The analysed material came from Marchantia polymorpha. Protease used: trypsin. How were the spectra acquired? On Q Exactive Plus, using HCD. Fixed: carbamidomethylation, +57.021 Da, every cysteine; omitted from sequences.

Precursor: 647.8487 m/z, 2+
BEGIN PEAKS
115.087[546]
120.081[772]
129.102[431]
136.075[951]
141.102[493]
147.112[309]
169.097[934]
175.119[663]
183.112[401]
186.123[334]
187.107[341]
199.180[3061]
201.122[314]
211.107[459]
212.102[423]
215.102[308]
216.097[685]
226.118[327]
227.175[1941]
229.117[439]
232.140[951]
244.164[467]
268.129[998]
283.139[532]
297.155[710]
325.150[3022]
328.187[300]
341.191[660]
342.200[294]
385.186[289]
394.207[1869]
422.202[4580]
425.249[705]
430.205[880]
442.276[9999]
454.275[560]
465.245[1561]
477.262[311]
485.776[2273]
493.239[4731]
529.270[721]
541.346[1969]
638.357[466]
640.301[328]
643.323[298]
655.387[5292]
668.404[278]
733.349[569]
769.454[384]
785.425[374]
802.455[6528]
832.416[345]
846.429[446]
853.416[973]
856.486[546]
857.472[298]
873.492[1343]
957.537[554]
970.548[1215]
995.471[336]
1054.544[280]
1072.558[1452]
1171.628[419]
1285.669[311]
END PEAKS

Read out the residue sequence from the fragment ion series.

Neutral mass 1293.683 Da (precursor m/z 647.8487, 2+).

y-ion series, C-terminus onward, starting at 19.018 (water plus a proton):
y1 175.119: +156.101 = R
y2 232.140: +57.021 = G
y4 442.276: +210.136 = possibly L/I + P (order not shown)
y5 541.346: +99.070 = V
y6 655.387: +114.041 = N
y7 802.455: +147.068 = F
y8 873.492: +71.037 = A
y9 970.548: +97.056 = P
Last y -> MH+ (whole peptide): 324.14 = a stretch of undetermined residues

b ions: N-terminus first, starting mass one proton (1.007):
b(n) 211.107: +210.100 = a stretch of undetermined residues
b(n) 268.129: +57.022 = G
b(n) 325.150: +57.021 = G
b(n) 422.202: +97.052 = P
b(n) 493.239: +71.037 = A
b(n) 640.301: +147.062 = F
b(n) 853.416: +213.115 = possibly G + R, or N + V (order not shown)

These singly charged ions give only part of the sequence: [gap 210.100]GGPAFNV[gap 210.136]GR.

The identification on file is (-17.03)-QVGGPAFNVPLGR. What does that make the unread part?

(-17.03)-QV accounts for the 210.100 gap (calc. 210.100).
PL accounts for the 210.136 gap (calc. 210.137).
Calculated mass 1293.683 Da; observed 1293.683 Da.

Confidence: confident, 99%
Annotation: 175.119 = y1 +R | 232.140 = y2 +G | 442.276 = y4 +PL | 541.346 = y5 +V | 655.387 = y6 +N | 802.455 = y7 +F | 873.492 = y8 +A | 970.548 = y9 +P | 485.776 = y9²⁺ | 211.107 = b2 +(-17.03)-QV | 268.129 = b3 +G | 325.150 = b4 +G | 422.202 = b5 +P | 493.239 = b6 +A | 640.301 = b7 +F | 853.416 = b9 +NV | 425.249 = y4-NH3 | 638.357 = y6-NH3 | 785.425 = y7-NH3 | 477.262 = y9-NH3²⁺ | 183.112 = a2 | 297.155 = a4 | 394.207 = a5 | 465.245 = a6 | 141.102 = internal PA-CO | 169.097 = internal PA | 212.102 = internal GGP | 226.118 = internal GPA | 283.139 = internal GGPA | 430.205 = internal PAFN | 120.081 = immonium F
Probably co-isolated: ILIDVTNVDTSTTILGHK [z=3] - 147.112 = y1 | 227.175 = b2 | 341.191 = y3 | 454.275 = y4 | 668.404 = y6 | 769.454 = y7 | 856.486 = y8 | 957.537 = y9 | 1072.558 = y10 | 1171.628 = y11 | 1285.669 = y12